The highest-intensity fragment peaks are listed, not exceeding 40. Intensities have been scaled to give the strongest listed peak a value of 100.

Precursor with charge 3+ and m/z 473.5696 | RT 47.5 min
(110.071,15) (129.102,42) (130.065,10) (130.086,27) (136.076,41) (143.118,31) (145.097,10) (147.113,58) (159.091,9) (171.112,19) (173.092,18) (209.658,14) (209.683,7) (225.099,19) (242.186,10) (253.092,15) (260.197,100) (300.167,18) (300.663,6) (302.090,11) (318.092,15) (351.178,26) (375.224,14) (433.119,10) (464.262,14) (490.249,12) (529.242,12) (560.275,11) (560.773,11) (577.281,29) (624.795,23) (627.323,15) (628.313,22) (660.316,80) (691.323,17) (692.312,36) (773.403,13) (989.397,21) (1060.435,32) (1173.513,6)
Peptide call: VAEERGESWDLK
Estimated confidence: firm
Lower-ranked matches: none found
Elemental formula: C61H95N17O22
Theoretical neutral mass: 1417.6838 Da
Bonds covered: 6 of 11
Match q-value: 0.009
Order not fixed by the main ion series: E4-W9
Fragment ions: {"y(1)-H2O": 129.10, "y(1)-NH3": 130.09, "a(2)": 143.12, "y(1)": 147.11, "immonium W": 159.09, "b(2)": 171.11, "y(2)-H2O": 242.19, "y(2)": 260.20, "y(3)": 375.22, "y(9)++": 560.28, "y(9)++ isotope": 560.77, "y(10)++": 624.80, "y(11)++": 660.32}

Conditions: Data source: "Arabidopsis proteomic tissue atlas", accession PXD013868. Taxon: Arabidopsis thaliana. Recorded for this sample: strain: Columbia-0; genotype: wild type. Protease: trypsin. Instrument: Q Exactive HF; fragmentation: HCD.